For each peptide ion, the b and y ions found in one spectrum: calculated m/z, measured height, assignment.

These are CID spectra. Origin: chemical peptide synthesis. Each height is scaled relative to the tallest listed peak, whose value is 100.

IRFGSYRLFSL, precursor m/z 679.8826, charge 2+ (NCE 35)
270.192 2 b2
362.692 2 b6++
440.743 9 b7++
561.314 1 b5
570.819 4 b9++
614.335 11 b10++
623.341 100 y10++
635.388 7 y5
724.378 3 b6
798.451 2 y6
885.483 2 y7
942.504 6 y8
1089.573 18 y9

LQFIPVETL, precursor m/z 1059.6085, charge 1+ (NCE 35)
362.192 2 y3
389.218 5 b3
502.302 4 b4
558.313 100 y5
671.397 10 y6
698.424 9 b6
818.466 8 y7
827.466 20 b7
928.514 20 b8
946.524 1 y8

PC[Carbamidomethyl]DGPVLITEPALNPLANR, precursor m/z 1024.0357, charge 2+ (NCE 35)
360.199 2 y3
373.118 8 b3
430.139 4 b4
473.283 1 y4
483.280 2 y9++
570.336 17 y5
598.325 6 y11++
626.260 10 b6
684.379 14 y6
711.409 9 y13++
739.344 19 b7
760.943 1 y14++
797.463 5 y7
809.470 2 y15++
837.981 2 y16++
852.428 25 b8
868.500 4 y8
895.494 3 y17++
953.476 9 b9
965.553 100 y9
975.509 2 y18++
1082.519 24 b10
1094.595 24 y10
1179.571 2 b11
1195.643 82 y11
1250.609 3 b12
1308.727 52 y12
1363.693 7 b13
1421.811 28 y13
1477.736 7 b14
1617.932 4 y15
1674.954 6 y16
1687.872 1 b16
1789.981 4 y17
1872.952 2 b18

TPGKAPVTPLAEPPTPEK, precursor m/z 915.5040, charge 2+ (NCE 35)
373.208 7 y3
384.224 11 b4
425.245 2 b9++
455.261 25 b5
474.256 1 y4
517.306 2 b11++
539.793 6 y10++
581.827 2 b12++
630.353 1 b13++
651.382 5 b7
668.361 46 y6
678.880 5 b14++
688.377 4 y13++
723.896 6 y14++
729.404 4 b15++
752.430 17 b8
777.930 5 b16++
787.943 6 y15++
797.404 3 y7
816.454 36 y16++
842.451 10 b17++
849.483 5 b9
864.980 7 y17++
868.441 5 y8
962.567 3 b10
1033.604 4 b11
1078.578 19 y10
1162.647 37 b12
1179.626 15 y11
1259.699 5 b13
1278.694 2 y12
1375.747 100 y13
1446.784 28 y14
1457.800 5 b15

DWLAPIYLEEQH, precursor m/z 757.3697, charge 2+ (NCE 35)
284.135 8 y2
302.114 18 b2
413.178 4 y3
415.198 29 b3
486.235 38 b4
514.756 5 y8++
542.221 7 y4
550.275 6 y9++
583.287 2 b5
606.817 4 y10++
655.305 9 y5
696.372 5 b6
699.856 5 y11++
818.368 8 y6
859.435 5 b7
931.452 2 y7
972.519 5 b8
1028.505 100 y8
1099.542 23 y9
1101.562 7 b9
1212.626 10 y10
1230.604 1 b10
1358.663 9 b11

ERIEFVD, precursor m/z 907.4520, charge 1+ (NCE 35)
286.151 2 b2
399.235 4 b3
528.278 23 b4
622.308 1 y5
675.346 28 b5
774.414 100 b6
778.409 51 y6

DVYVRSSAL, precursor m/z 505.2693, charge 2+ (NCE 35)
203.139 7 y2
215.103 23 b2
290.171 1 y3
377.203 7 y4
378.166 19 b3
398.222 45 y7++
404.203 2 b7++
439.722 23 b8++
447.756 7 y8++
477.234 18 b4
533.304 27 y5
632.373 38 y6
633.336 24 b5
720.367 3 b6
795.436 100 y7
807.400 18 b7
878.437 34 b8

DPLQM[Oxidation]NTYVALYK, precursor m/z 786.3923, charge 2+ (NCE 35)
310.176 25 y2
326.171 16 b3
423.260 17 y3
454.230 23 b4
486.263 2 y8++
494.297 43 y4
593.366 20 y5
601.265 15 b5
623.810 33 y10++
680.352 56 y11++
715.308 6 b6
728.879 59 y12++
756.429 24 y6
816.356 8 b7
857.477 16 y7
971.520 45 y8
979.419 11 b8
1078.487 27 b9
1118.555 100 y9
1149.525 21 b10
1246.614 50 y10
1262.609 30 b11
1359.698 9 y11
1425.672 11 b12

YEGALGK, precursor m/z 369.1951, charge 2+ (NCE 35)
147.113 1 y1
204.134 3 y2
293.113 47 b2
317.218 3 y3
350.135 1 b3
388.255 1 y4
445.277 100 y5
574.320 13 y6

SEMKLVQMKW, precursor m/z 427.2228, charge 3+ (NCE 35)
205.097 3 y1
217.082 10 b2
296.649 2 y4++
344.689 2 b6++
408.718 3 b7++
464.233 5 y3
466.773 5 y7++
532.293 100 y8++
538.286 2 b9++
589.301 4 b5
592.291 6 y4
596.815 5 y9++
688.370 1 b6